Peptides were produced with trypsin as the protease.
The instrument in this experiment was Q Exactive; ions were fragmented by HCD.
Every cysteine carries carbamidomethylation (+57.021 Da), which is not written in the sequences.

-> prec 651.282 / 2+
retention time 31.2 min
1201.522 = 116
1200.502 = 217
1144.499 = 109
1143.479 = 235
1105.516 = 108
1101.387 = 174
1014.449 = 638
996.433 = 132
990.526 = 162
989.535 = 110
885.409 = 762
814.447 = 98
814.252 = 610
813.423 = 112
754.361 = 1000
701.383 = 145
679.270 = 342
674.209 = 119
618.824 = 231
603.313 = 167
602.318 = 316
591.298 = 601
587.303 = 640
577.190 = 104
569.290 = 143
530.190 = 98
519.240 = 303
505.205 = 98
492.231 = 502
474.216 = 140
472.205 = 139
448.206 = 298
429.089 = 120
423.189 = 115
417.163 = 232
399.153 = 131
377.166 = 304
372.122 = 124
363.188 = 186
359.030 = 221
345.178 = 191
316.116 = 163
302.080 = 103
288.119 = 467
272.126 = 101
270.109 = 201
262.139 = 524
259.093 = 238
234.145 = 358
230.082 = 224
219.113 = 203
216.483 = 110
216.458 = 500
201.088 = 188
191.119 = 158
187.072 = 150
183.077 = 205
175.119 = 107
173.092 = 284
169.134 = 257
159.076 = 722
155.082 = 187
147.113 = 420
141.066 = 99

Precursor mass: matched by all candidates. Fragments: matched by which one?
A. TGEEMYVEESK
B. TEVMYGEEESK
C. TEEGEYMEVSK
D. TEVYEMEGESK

TGEEMYVEESK, candidate A. b and y ions matched to peaks: 13 for A, 5 for B, 5 for C and 4 for D.

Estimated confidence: 99%
Labelled peaks: b2-H2O (141.066), y1 (147.113), b2 (159.076), int(GE) (187.072), y2 (234.145), int(EE) (259.093), b3-H2O (270.109), b3 (288.119), int(GEE) (316.116), y3-H2O (345.178), y3 (363.188), b4-H2O (399.153), b4 (417.163), y4-H2O (474.216), y4 (492.231), b5-H2O (530.190), y5 (591.298), y6 (754.361), y7 (885.409), y8-H2O (996.433), y8 (1014.449), y9 (1143.479), y10 (1200.502)